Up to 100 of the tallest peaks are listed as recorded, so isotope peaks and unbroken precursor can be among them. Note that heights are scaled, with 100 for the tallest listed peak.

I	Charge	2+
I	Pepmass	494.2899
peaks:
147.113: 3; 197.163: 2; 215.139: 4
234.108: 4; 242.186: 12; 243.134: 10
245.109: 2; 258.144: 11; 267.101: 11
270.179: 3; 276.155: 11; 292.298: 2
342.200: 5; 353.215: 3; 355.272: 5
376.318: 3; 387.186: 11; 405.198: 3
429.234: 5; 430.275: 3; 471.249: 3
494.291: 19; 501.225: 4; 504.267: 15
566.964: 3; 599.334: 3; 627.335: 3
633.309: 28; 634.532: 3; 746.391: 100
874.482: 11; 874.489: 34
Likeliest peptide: LKLEVEEK
Certainty: secure, 99%
PTMs: none
Molecular formula: C44H78N10O15
Bonds covered: 7 of 7
Source protein: Centrosomal protein of 131 kDa (CEP131, Q9UPN4)
Observed mass: 986.565 Da
Order taken from the database: none
Fragment ions:
mz,ion
147.113,y1
276.155,y2
405.198,y3
504.267,y4
633.309,y5
746.391,y6
874.489,y7
242.186,b2
355.272,b3
258.144,y2-H2O
387.186,y3-H2O
429.234,y7-NH3²⁺
494.291,p²⁺
215.139,int. LE-CO
243.134,int. LE
342.200,int. LEV
471.249,int. LEVE

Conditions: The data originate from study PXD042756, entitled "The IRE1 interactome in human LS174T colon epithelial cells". Origin (species): Homo sapiens. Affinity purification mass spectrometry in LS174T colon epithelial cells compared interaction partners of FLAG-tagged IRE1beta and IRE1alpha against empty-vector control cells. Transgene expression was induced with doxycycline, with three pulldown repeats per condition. Doxycycline-induced IRE1-FLAG pulldown with anti-FLAG on streptavidin beads, on-bead trypsin digestion, Q Exactive Orbitrap LC-MS, label-free quantification. Experimental condition: strain: LS174T; material: colon epithelial cell line. The peptides come from proteins digested with trypsin. Which instrument? Q Exactive. The peak lists were processed by MaxQuant, which moves fragments of known charge to their 1+ m/z.